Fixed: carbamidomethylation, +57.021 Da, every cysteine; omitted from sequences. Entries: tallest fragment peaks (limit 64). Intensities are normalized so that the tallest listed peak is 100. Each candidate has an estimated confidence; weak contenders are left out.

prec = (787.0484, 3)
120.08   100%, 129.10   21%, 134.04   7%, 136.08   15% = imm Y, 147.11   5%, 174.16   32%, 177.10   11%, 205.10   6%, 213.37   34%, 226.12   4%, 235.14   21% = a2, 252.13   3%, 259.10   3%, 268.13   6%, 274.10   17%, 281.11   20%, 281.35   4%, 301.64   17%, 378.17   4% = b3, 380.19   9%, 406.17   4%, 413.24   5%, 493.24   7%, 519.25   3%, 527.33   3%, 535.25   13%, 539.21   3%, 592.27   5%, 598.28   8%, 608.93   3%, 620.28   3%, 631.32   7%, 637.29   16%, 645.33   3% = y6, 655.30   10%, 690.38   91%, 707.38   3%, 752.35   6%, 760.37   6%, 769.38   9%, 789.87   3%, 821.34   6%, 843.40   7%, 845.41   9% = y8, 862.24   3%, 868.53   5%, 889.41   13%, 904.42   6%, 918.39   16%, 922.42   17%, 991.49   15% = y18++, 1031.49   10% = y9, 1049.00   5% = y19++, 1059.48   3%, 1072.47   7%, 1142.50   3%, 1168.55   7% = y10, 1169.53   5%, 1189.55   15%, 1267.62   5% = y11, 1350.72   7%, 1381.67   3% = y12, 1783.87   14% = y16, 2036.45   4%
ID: VYDPTTSTLNVHWEAAEGNVR, 90%
Modified residues: none
Molecular formula: C103H155N29O35
Theoretical neutral mass: 2358.1240 Da
Mass error: -0.3 ppm
Matched intensity: 15%
Observed mass: 2358.123 Da
Order not fixed by the main ion series: V1-Y2, P4-T5, T6-L9, E14-A15, A16-R21

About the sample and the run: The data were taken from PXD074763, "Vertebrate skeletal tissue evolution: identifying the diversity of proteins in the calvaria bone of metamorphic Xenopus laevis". Sample: Xenopus laevis. The study characterises the protein composition of calvaria (frontoparietal) bone from metamorphic Xenopus laevis tadpoles, to compare variation between sister proteins produced by gene duplication. Bone matrix proteins were extracted sequentially with guanidine (E1) and then EDTA (E2) and analysed by shotgun proteomics. Recorded for this sample: material: calvaria bone (frontoparietal); time: stage NF60 (metamorphic tadpole). The proteins were cleaved with trypsin. Acquired on Q Exactive HF-X. The software merged each recognised isotope cluster into one peak at charge 1.